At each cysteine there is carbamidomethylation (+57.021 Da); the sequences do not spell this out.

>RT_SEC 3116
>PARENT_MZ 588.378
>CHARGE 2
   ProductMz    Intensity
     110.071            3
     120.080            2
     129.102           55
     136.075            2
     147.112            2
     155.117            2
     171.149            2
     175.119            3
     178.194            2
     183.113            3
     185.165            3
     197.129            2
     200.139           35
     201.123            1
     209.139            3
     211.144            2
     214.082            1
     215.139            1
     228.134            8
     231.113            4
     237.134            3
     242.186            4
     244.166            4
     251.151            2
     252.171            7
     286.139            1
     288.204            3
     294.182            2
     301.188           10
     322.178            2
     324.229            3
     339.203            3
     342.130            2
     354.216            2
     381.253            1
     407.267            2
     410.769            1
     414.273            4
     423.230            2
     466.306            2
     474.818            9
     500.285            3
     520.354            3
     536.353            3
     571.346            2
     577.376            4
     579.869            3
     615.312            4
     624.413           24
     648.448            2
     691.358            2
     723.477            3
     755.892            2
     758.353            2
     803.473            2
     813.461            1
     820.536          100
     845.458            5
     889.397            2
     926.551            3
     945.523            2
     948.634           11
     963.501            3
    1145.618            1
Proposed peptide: NLKPVPLIGPK 99%
Monoisotopic mass: 1174.7438 Da
Cleavages seen: 8 of 10
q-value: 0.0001
Neutral mass: 1174.741 Da
Order taken from the database: N1-L2, P6-L7
Peaks accounted for: 820.54 is y8 | 129.10 is y1-H2O | 200.14 is a2 | 624.41 is y6 | 948.63 is y9 | 301.19 is y3 | 474.82 is y9++ | 228.13 is b2 | 414.27 is y4 | 242.19 is internal-LK | 244.17 is y2 | 577.38 is internal-PVPLIG | 520.35 is internal-PVPLI | 339.20 is b3-NH3 | 579.87 is p-NH3++ | 723.48 is y7 | 324.23 is internal-PLI | 466.31 is y9-NH3++ | 294.18 is internal-PVP | 147.11 is y1 | 407.27 is internal-PVPL | 197.13 is internal-PV | 211.14 is internal-PL | 410.77 is y8++ | 381.25 is internal-PLIG

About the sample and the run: The sample derives from Homo sapiens. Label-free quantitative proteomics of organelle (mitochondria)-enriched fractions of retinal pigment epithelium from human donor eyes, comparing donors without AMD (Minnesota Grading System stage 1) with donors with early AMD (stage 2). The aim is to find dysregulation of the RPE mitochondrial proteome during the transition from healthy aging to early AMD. Sample conditions: material: retinal pigment epithelium, organelle-enriched fraction; clinical group: early AMD (Minnesota Grading System stage 2). Protease used: trypsin. The experiment used Orbitrap Fusion Lumos as its mass spectrometer.